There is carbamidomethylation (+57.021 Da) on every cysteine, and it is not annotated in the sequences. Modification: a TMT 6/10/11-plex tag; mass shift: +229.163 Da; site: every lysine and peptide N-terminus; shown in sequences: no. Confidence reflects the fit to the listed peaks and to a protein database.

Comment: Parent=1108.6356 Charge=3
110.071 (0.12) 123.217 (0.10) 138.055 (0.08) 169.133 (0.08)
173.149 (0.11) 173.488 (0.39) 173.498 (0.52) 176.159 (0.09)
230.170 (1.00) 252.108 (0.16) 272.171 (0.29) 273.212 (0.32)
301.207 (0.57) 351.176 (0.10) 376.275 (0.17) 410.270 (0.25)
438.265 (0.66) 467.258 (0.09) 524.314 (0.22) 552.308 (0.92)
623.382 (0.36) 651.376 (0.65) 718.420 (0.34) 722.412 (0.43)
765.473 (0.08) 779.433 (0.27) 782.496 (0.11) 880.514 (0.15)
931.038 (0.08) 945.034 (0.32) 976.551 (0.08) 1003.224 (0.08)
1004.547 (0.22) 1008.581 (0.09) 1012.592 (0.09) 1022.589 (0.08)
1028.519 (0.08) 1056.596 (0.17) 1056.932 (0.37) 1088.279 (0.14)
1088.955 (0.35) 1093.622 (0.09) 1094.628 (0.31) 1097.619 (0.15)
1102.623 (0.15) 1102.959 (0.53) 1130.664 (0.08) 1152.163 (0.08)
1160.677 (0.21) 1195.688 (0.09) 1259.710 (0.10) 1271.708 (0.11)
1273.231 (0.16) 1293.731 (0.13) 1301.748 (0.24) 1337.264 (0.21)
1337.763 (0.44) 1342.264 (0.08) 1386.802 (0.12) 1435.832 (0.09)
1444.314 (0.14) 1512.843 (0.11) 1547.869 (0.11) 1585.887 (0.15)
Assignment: AHNVAGPGAPVTTKEPVTVQEILQRPR 99%
Molecular formula: C141[13C]8H249N41[15N]2O42
Monoisotopic mass: 3322.8879 Da
Precursor error: -0.9 ppm
Peaks accounted for: 110.071: immonium H; 230.170: cleaved tag; 252.108: internal HN; 272.171: y2; 273.212: a1; 301.207: b1; 351.176: internal HNV; 410.270: a2; 438.265: b2; 467.258: b8 2+; 524.314: a3; 552.308: b3; 623.382: a4; 651.376: b4; 718.420: y12 2+; 722.412: b5; 765.473: y6-NH3; 779.433: b6; 782.496: y6; 880.514: b14 2+; 945.034: b15 2+; 976.551: a9; 1004.547: b9; 1093.622: b18 2+; 1102.623: precursor-H2O 3+; 1102.959: precursor-NH3 3+; 1152.163: y18-NH3 2+; 1160.677: y18 2+; 1271.708: b21 2+; 1273.231: y21 2+; 1301.748: y22 2+; 1337.264: y23 2+; 1337.763: y23 2+ isotope; 1386.802: y24 2+; 1435.832: y12

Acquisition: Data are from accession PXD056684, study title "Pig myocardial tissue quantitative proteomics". organism=Sus scrofa domesticus. Conditions of this sample: strain: Large White; material: myocardial tissue. Peptides were produced with trypsin as the protease. Instrument = Orbitrap Fusion; fragmentation = HCD.